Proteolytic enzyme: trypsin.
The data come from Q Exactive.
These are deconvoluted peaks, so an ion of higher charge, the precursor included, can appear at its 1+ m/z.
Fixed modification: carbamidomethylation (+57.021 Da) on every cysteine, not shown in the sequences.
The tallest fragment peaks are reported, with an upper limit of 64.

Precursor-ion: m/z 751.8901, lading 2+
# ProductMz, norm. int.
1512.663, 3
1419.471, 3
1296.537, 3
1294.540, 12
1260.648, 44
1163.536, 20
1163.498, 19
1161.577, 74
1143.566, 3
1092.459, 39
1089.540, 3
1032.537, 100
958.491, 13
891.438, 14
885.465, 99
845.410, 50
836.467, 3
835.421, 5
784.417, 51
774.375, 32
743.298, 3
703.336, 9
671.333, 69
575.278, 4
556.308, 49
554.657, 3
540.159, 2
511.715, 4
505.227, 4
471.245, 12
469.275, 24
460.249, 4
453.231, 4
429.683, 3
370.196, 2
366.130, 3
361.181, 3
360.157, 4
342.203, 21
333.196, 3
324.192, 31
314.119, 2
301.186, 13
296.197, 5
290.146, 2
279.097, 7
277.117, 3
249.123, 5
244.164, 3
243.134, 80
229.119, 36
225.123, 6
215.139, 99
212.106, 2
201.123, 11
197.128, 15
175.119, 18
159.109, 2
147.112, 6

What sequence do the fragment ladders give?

Precursor m/z 751.8901, charge 2+, neutral mass 1501.766 Da.

From the C-terminus, the y series, with water plus one proton (19.018) as its origin:
y1 147.112: +128.094 = K
y2 244.164: +97.052 = P
y3 301.186: +57.022 = G
y5 469.275: +168.089 = a gap, perhaps A + P
y6 556.308: +87.033 = S
y7 671.333: +115.025 = D
y8 784.417: +113.084 = L/I
y9 885.465: +101.048 = T
y10 1032.537: +147.072 = F
y11 1161.577: +129.040 = E
y12 1260.648: +99.071 = V
What is left from the last y ion to MH+: 242.12 = a gap, perhaps E + L/I, or K + N

b ladder, read from the N-terminal end, beginning with a proton (1.007):
b2 243.134: +242.127 = a gap, perhaps E + L/I, or K + N
b3 342.203: +99.069 = V
b4 471.245: +129.042 = E

From these steps alone: [gap 242.127]VEFTLDS[gap 168.089]GPK. Leu and Ile weigh the same, so both are written L.

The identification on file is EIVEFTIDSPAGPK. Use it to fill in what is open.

242.127 Da is EI, whose residues add up to 242.127.
168.089 Da is PA, whose residues add up to 168.090.
Peptide mass: 1501.766 Da (calculated).

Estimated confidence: firm
Peaks accounted for: 1032.54 is y10, 215.14 is a2, 885.47 is y9, 243.13 is b2, 1161.58 is y11, 671.33 is y7, 784.42 is y8, 556.31 is y6, 1260.65 is y12, 229.12 is internal VE, 324.19 is b3-H2O, 469.28 is y5, 342.20 is b3, 301.19 is y3, 471.25 is b4, 201.12 is internal VE-CO, 225.12 is b2-H2O, 147.11 is y1, 249.12 is internal FT, 453.23 is b4-H2O, 244.16 is y2, 1143.57 is y11-H2O, 277.12 is internal EF